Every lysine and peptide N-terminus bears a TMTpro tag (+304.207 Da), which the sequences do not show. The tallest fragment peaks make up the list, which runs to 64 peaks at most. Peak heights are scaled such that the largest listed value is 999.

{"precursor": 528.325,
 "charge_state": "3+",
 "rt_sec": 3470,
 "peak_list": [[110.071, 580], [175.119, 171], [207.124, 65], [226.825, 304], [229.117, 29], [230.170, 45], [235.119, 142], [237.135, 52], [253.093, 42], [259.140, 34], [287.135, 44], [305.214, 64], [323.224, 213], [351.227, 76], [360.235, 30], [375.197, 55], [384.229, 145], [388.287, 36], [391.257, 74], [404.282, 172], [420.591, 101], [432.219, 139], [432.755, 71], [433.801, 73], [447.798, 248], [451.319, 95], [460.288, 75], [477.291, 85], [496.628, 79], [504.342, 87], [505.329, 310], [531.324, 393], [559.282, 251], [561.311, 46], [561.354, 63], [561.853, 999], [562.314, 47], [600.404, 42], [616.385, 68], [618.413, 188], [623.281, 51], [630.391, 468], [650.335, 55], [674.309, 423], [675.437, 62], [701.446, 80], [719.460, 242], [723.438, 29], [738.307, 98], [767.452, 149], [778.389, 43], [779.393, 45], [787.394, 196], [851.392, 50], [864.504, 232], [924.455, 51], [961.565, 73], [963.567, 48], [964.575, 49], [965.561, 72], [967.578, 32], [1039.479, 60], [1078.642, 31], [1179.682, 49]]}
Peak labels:
110.071 H immonium
175.119 y1
207.124 int. PH-28
235.119 int. PH
237.135 int. HV
259.140 y2-17
305.214 tag ion
384.229 y7^2+
404.282 b1
432.755 y8^2+
460.288 y4
477.291 b6^2+
505.329 b2
531.324 y5
600.404 b3-18
618.413 b3
630.391 y6
701.446 b4-18
719.460 b4
767.452 y7
864.504 y8
1078.642 y10
1179.682 y11
Candidates:
1. VTITPHVAAITR (confidence 99%)
Mods: only the fixed ones; Chemical formula: C65[13C]7H124N18[15N]2O19; Share of listed intensity explained: 45%; Cleavages seen: 9 of 11; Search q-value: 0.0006; Precursor neutral mass: 1581.953 Da; Stretches of unproven order: A9-T11

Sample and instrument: The peptides result from digestion with trypsin. The data come from Orbitrap Fusion Lumos.